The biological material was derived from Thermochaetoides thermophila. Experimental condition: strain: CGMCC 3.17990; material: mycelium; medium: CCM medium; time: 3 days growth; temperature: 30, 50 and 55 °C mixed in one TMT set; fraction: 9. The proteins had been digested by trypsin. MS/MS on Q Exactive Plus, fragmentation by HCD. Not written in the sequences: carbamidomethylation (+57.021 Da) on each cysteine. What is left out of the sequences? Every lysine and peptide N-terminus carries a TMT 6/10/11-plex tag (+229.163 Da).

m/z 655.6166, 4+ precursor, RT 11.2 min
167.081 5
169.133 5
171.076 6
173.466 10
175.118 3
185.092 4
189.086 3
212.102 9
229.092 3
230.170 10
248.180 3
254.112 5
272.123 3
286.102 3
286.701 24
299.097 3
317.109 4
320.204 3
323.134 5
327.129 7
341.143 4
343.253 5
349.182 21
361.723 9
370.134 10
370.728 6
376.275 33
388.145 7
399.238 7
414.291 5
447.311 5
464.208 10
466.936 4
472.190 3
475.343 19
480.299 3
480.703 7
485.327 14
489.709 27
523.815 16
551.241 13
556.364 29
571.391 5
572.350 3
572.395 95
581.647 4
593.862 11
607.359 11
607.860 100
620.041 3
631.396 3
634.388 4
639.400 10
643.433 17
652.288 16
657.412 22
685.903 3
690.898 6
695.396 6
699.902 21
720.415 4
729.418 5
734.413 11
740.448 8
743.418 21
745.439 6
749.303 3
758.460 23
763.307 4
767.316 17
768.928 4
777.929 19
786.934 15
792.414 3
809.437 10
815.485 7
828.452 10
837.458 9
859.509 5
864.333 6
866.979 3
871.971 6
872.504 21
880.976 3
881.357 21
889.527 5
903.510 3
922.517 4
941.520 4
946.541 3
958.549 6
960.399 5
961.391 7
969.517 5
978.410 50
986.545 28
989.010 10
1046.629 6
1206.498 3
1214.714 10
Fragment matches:
- y1, 376.28
- y2, 475.34
- y3, 572.40
- y3++, 286.70
- y4, 643.43
- y5, 758.46
- y6, 859.51
- y7, 946.54
- b5++, 480.30
- b6, 1046.63
- b6++, 523.82
- b8, 1214.71
- b8++, 607.86
- b10++, 699.90
- b11++, 743.42
- b12++, 786.93
- b13++, 837.46
- b14++, 880.98
- b16++, 989.01
- y5-H2O, 740.45
- y5-H2O++, 370.73
- b10-H2O++, 690.90
- b11-H2O++, 734.41
- b12-H2O++, 777.93
- b13-H2O++, 828.45
- b14-H2O++, 871.97
- internal SP-H2O, 167.08
- internal ST-H2O, 171.08
- internal SP, 185.09
- internal ST, 189.09
- internal SPS-H2O, 254.11
- internal SPS, 272.12
- whole tag, 230.17
Top candidate: TKSPSSPAPSSSTSTDAPVK, confident, 99%
Modifications: only the fixed ones
Molecular formula: C104[13C]12H194N25[15N]3O39
Theoretical neutral mass: 2618.4372 Da
Error: +0.1 ppm
Intensity explained: 48%
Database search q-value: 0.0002
Protein: Uncharacterized protein (CTHT_0013260, G0S1E0)
Residues: 5-24
Species: Chaetomium thermophilum
Order not fixed by the main ion series: T1-S5, P7-A8, P9-S10